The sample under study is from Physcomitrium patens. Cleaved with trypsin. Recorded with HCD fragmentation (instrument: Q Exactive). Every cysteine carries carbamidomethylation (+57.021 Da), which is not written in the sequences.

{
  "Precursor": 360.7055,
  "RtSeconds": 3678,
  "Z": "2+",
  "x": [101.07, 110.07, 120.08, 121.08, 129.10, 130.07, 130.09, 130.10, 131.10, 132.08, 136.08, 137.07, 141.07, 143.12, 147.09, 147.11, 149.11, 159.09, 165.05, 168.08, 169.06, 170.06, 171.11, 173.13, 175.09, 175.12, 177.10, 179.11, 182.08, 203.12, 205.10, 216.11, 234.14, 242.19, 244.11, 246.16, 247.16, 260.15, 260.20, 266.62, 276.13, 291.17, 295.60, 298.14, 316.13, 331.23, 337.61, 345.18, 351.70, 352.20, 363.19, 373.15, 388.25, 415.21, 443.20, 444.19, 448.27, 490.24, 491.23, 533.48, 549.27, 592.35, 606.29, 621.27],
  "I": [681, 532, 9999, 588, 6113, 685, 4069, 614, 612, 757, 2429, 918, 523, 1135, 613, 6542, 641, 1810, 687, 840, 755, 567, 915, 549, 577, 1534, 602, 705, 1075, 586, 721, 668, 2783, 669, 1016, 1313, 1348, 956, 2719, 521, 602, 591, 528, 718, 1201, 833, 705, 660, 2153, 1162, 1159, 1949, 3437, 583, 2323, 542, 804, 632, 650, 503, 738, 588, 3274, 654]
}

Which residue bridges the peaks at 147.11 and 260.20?
The two peaks differ by 113.09; this matches leucine or isoleucine (L/I), residue mass 113.08.

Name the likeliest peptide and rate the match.
QGFGALK
Estimated confidence: firm, 98%

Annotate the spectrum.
{"Imm-F": 120.08, "y1": 147.11, "y1-H2O": 129.10, "y1-NH3": 130.09, "y4": 388.25, "y2": 260.20, "b5-H2O": 443.20, "p-H2O 2+": 351.70, "b4-NH3": 373.15, "b3-NH3": 316.13, "b2-H2O": 168.08, "y3": 331.23, "b2-NH3": 169.06, "internal GF": 205.10, "a1": 101.07, "y2-H2O": 242.19, "internal GF-CO": 177.10, "internal FGA": 276.13, "y6": 592.35, "b5-NH3": 444.19}

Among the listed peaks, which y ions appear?
y1, y2, y3, y4 and y6.